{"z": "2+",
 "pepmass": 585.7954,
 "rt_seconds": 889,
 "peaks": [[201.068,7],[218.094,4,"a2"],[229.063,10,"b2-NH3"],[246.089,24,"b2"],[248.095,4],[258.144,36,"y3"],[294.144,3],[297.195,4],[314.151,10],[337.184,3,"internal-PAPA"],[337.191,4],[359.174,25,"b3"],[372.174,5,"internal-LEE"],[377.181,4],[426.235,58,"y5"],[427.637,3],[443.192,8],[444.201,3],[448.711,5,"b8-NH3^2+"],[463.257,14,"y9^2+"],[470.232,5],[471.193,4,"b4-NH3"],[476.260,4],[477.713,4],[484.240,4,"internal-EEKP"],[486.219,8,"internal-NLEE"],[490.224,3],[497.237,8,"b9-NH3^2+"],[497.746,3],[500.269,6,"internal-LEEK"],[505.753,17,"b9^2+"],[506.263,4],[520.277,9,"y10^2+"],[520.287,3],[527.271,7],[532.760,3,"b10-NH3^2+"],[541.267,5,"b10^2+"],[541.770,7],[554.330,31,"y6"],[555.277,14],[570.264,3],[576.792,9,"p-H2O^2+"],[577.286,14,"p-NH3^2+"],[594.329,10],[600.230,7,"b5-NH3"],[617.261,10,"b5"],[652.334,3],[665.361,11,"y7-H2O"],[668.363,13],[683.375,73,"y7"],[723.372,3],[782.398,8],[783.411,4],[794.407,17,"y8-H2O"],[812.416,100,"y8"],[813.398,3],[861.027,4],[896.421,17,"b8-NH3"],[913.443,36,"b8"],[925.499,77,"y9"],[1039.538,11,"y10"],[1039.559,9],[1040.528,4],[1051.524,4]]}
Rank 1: MNLEEKPAPAA
Confidence in the match: confident
Alternatives: none
Modified residues: none; Monoisotopic mass: 1169.5751 Da; Intensity explained: 79%; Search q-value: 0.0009; Protein match: Apolipoprotein A-II (Apoa2, P09813); Protein positions: 91-101; Organism: Mus musculus; Observed mass: 1169.576 Da; Residues whose order the peaks leave open: P7-A8

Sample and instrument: Source species: Mus musculus. The peptides were not produced by a protease digestion step. Recorded on timsTOF HT.